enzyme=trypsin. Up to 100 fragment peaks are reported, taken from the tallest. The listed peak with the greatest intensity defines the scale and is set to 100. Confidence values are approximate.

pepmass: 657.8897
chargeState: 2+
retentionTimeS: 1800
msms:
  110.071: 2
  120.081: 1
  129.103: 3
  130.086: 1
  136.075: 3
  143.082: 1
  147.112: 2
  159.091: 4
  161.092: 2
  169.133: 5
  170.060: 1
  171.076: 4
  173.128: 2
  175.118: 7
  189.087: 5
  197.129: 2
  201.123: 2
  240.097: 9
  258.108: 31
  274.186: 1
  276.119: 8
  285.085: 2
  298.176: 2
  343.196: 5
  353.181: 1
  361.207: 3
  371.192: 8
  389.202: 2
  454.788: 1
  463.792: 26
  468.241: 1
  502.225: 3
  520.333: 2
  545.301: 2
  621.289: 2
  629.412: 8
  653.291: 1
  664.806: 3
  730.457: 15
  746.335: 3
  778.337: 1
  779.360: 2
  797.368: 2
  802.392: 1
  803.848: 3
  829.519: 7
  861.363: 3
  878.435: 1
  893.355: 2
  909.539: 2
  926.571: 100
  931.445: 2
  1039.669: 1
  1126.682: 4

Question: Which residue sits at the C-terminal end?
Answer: Arginine, R.

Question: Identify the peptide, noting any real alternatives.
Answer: STSLPVTGGIVKR - 0.99

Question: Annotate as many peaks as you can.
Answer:
161.092 → a(2)
169.133 → int(PV-CO)
171.076 → b(2)-H2O
173.128 → int(SL-CO)
175.118 → y(1)
189.087 → b(2)
197.129 → int(PV)
201.123 → int(SL)
258.108 → b(3)-H2O
276.119 → b(3)
298.176 → int(SLP)
361.207 → a(4)
371.192 → b(4)-H2O
389.202 → b(4)
454.788 → y(9)-H2O^2
463.792 → y(9)^2
468.241 → b(5)-H2O
520.333 → y(10)^2
629.412 → y(6)
730.457 → y(7)
829.519 → y(8)
909.539 → y(9)-NH3
926.571 → y(9)
1039.669 → y(10)
1126.682 → y(11)

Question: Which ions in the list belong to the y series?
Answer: y1, y6, y7, y8, y9, y10 and y11.

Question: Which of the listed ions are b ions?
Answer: b2, b3 and b4.

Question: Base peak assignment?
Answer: Assignment for m/z 926.571: y(9), i.e. the last 9 residues (PVTGGIVKR), charge 1+.